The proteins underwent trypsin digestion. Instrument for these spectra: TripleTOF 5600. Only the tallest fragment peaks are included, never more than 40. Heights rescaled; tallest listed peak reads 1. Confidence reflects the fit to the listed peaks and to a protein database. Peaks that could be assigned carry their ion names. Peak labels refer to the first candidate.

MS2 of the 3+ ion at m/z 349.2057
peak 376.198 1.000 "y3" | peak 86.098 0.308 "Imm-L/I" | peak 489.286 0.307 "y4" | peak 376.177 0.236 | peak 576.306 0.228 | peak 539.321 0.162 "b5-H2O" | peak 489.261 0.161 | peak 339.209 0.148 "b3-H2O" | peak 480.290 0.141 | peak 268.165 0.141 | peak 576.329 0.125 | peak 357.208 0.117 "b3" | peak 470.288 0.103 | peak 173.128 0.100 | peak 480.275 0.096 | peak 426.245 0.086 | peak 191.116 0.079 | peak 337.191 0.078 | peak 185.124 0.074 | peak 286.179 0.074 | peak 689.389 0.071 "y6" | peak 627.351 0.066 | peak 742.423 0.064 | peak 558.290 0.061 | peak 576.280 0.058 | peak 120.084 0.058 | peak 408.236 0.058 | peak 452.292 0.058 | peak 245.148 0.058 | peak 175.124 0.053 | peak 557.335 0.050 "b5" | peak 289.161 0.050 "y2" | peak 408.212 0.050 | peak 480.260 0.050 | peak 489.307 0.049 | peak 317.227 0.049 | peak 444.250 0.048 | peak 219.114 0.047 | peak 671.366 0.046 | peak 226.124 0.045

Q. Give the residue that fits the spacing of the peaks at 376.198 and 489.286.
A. Measured gap 113.088 versus residue mass 113.084: a match to leucine or isoleucine (L/I).

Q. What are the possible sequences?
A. VEKVTISNR
Confidence: good, 90%
Other contenders: none found